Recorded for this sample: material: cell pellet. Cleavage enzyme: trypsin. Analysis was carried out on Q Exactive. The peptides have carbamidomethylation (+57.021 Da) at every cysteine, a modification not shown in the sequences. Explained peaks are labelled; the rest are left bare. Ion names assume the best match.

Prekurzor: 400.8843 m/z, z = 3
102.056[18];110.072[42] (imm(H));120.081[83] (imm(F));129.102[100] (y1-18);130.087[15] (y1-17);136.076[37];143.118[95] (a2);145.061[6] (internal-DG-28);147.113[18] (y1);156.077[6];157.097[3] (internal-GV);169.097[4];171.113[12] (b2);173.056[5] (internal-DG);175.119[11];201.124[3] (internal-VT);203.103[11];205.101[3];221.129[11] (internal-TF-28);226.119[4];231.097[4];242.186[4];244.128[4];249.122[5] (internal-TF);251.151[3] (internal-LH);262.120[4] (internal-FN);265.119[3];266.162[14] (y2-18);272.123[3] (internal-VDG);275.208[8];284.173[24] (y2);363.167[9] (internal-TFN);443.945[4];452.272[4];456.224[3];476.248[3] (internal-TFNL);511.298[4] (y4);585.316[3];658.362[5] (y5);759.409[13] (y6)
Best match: AVDGVTFNLHK (confidence 99%)
Modified residues: none | Chemical formula: C54H85N15O16 | Precursor error: +1.0 ppm | Explained intensity: 78% | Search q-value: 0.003 | Source protein: ABC transporter ATP-binding protein (oppD, A0A0B7GUI8) | Location: 29-39 | Neutral mass: 1199.631 Da | Order not shown by the fragments: A1-V2, D3-V5, N8-L9